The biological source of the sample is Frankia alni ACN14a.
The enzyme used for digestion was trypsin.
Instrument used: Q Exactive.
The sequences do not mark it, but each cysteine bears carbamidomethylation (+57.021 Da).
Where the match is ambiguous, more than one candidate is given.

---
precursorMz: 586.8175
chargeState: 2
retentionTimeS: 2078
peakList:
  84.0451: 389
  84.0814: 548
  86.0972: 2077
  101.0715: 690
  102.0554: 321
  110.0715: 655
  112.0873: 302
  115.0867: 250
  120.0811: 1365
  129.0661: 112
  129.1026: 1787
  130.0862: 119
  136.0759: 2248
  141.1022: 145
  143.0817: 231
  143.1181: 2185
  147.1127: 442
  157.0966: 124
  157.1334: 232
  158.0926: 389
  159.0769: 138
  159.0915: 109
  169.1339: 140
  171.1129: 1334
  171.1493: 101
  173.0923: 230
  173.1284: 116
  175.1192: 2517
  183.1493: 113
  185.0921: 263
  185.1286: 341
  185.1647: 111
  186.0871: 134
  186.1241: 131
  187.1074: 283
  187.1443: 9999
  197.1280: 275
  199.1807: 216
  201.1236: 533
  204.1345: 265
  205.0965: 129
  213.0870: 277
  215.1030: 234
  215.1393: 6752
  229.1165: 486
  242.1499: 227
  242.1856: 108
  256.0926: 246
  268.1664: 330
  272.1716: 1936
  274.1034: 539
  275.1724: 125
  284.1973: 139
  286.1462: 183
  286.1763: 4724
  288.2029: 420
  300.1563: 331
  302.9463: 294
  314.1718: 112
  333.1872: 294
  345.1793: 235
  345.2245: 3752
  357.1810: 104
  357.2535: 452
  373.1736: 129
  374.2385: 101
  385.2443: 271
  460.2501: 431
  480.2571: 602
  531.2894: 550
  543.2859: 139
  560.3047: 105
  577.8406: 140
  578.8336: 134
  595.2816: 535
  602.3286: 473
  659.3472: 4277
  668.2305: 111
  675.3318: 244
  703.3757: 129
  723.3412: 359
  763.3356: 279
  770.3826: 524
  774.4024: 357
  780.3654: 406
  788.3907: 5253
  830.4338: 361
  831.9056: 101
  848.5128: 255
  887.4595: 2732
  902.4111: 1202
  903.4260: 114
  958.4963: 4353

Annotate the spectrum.
a2 = 187.14, b2 = 215.14, y8 = 788.39, b3 = 286.18, y10 = 958.50, y7 = 659.35, y3 = 345.22, y9 = 887.46, y1 = 175.12, int(AV-CO) = 143.12, imm. L/I = 86.10, int(AV) = 171.11, int(GA-CO) = 101.07, y5 = 531.29, int(VE-CO) = 201.12, y8-H2O = 770.38, int(VE) = 229.12, y6 = 602.33, y4 = 460.25, y2 = 288.20, y1-NH3 = 158.09, imm. E-H2O = 84.05, int(LA) = 185.13, int(AVE) = 300.16, b3-H2O = 268.17, imm. E = 102.06, imm. R-NH3 = 112.09, b2-H2O = 197.13, b4 = 385.24, int(AA-CO) = 115.09, int(LA-CO) = 157.13, int(AA) = 143.08, int(LAV) = 284.20, int(GA) = 129.07

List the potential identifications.
TLAVEGAADGIR
Chance of being right: 99%

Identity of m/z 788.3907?
The peak at m/z 788.3907 comes from y8, that is, the last 8 residues (EGAADGIR), charge 1+.

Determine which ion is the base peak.
The ion a2 accounts for m/z 187.1443: the first 2 residues (TL), charge 1+, minus CO.

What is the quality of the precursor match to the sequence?
Theoretical m/z = 586.8171, thus error = +0.6 ppm.

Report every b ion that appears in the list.
b2, b3 and b4.